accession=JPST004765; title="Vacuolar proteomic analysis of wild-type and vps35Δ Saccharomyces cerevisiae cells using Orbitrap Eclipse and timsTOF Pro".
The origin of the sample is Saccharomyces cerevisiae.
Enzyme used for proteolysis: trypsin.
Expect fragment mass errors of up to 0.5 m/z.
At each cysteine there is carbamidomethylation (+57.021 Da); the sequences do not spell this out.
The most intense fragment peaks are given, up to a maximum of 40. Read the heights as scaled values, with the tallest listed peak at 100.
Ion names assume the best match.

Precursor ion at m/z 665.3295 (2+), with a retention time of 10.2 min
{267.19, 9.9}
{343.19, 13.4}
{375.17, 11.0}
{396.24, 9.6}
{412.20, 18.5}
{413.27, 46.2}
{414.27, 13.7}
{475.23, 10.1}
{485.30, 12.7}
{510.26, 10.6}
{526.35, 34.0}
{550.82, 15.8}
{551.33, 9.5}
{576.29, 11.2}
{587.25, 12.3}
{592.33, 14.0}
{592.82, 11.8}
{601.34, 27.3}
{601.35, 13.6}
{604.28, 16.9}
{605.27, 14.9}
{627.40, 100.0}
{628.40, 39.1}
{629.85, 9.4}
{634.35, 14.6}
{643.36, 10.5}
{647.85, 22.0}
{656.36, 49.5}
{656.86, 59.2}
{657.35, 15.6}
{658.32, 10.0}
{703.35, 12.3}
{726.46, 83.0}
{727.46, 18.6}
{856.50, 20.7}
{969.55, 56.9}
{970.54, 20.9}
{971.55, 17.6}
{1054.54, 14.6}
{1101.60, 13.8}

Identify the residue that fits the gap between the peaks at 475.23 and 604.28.
The residue matching the gap of 129.05 is glutamate (E), residue mass 129.04.

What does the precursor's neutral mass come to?
Mass (neutral) 1328.644 Da, computed as (m/z − 1.00728) × 2.

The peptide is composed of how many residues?
The peptide has 12 residues.

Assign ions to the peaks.
627.40 (y5); 726.46 (y6); 969.55 (y8); 656.36 (parent-H2O^2+); 413.27 (y3); 628.40 (y5 isotope); 526.35 (y4); 601.34 (y10^2+); 970.54 (y8 isotope); 727.46 (y6 isotope); 604.28 (b6); 550.82 (y9^2+); 1054.54 (b10); 414.27 (y3 isotope); 343.19 (b4-H2O); 485.30 (y8^2+); 587.25 (b6-NH3); 703.35 (b7); 576.29 (a6); 475.23 (b5); 396.24 (y3-NH3); 629.85 (y11^2+)

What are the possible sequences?
AGTMNEVTLHTR
Match confidence: very high
Lower-ranked matches: none